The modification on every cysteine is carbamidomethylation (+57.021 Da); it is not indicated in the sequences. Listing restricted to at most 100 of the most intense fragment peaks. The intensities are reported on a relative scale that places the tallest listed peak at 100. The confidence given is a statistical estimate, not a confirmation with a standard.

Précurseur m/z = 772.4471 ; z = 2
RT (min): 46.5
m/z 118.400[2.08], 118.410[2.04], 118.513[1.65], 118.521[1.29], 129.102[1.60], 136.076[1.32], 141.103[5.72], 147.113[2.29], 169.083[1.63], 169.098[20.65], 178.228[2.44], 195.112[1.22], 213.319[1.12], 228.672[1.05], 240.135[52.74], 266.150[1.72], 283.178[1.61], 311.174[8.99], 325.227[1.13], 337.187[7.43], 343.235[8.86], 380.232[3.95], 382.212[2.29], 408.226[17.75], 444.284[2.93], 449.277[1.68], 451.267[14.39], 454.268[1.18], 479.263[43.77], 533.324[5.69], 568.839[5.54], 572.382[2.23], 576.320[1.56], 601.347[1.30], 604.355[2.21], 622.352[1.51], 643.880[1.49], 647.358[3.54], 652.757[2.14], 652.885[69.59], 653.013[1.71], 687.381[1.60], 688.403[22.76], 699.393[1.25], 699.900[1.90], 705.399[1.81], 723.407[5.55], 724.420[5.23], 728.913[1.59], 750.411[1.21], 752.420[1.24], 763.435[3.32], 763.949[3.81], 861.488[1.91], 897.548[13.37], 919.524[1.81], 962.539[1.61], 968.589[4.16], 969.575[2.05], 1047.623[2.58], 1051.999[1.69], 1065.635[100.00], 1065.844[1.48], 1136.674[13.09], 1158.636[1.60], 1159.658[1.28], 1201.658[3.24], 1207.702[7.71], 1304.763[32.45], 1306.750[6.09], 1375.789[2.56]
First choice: PAAPAAPAPVEKTPVK
Posterior probability: 99%
Mods: none | Elemental formula: C71H118N18O20 | Precursor mass error: +1.7 ppm | Protein match: Histone H1.3 (H1-3, P43277) | Protein positions: 6-21 | Species: Mus musculus | Measured neutral mass: 1542.880 Da | Order not shown by the fragments: P1-A2, P9-E11, P14-V15
Interpreted peaks:
m/z 129.102: y(1)-H2O+
m/z 141.103: a(2)+
m/z 147.113: y(1)+
m/z 169.098: b(2)+
m/z 240.135: b(3)+
m/z 266.150: int(PAP)
m/z 311.174: int(AAPA)
m/z 325.227: y(3)-H2O+
m/z 337.187: b(4)+
m/z 343.235: y(3)+
m/z 380.232: a(5)+
m/z 408.226: b(5)+
m/z 444.284: y(4)+
m/z 449.277: y(8)++
m/z 451.267: a(6)+
m/z 454.268: int(PVEK)
m/z 479.263: b(6)+
m/z 533.324: y(10)++
m/z 568.839: y(11)++
m/z 572.382: y(5)+
m/z 576.320: b(7)+
m/z 604.355: y(12)++
m/z 643.880: y(13)-H2O++
m/z 647.358: b(8)+
m/z 652.885: y(13)++
m/z 688.403: y(14)++
m/z 699.393: b(15)++
m/z 699.900: b(15)++ isotope
m/z 763.435: precursor-H2O++
m/z 897.548: y(8)+
m/z 968.589: y(9)+
m/z 1047.623: y(10)-H2O+
m/z 1065.635: y(10)+
m/z 1136.674: y(11)+
m/z 1201.658: b(13)+
m/z 1207.702: y(12)+
m/z 1304.763: y(13)+
m/z 1375.789: y(14)+

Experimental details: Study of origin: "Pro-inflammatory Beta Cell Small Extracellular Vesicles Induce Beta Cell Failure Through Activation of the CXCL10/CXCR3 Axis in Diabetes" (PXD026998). The sample was prepared from Mus musculus. Sample details: strain: MIN6; material: small extracellular vesicles from beta cells; treatment: pro-inflammatory cytokines. Digestion: trypsin. Peptides were fragmented with HCD and the spectra were recorded on Orbitrap Fusion Lumos.